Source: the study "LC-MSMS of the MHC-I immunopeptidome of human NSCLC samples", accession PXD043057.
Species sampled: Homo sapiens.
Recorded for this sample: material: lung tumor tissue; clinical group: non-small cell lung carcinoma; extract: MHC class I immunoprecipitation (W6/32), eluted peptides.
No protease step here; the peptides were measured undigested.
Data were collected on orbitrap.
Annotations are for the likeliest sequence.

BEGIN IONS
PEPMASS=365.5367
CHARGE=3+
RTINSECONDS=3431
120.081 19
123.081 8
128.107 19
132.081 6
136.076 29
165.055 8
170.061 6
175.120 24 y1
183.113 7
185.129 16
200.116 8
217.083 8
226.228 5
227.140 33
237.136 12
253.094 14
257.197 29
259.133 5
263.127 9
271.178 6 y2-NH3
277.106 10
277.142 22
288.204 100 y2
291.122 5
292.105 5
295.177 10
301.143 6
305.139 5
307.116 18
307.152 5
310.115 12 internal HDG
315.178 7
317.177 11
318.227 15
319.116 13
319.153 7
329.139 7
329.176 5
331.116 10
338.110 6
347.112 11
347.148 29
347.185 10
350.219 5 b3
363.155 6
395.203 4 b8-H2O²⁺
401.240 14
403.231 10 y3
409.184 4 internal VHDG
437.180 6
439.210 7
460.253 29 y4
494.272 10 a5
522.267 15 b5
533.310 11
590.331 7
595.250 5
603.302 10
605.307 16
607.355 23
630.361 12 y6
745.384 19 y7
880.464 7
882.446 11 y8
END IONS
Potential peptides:
1. LVHDGLGDLR (prob. 99%)
Calculated mass: 1093.5880 Da
Error: +0.2 ppm
Share of listed intensity explained: 31%
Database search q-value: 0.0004
Protein match: Solute carrier family 25 member 3 (SLC25A3, Q00325)
Location: 21-30
Protein's organism: Homo sapiens
Neutral mass: 1093.588 Da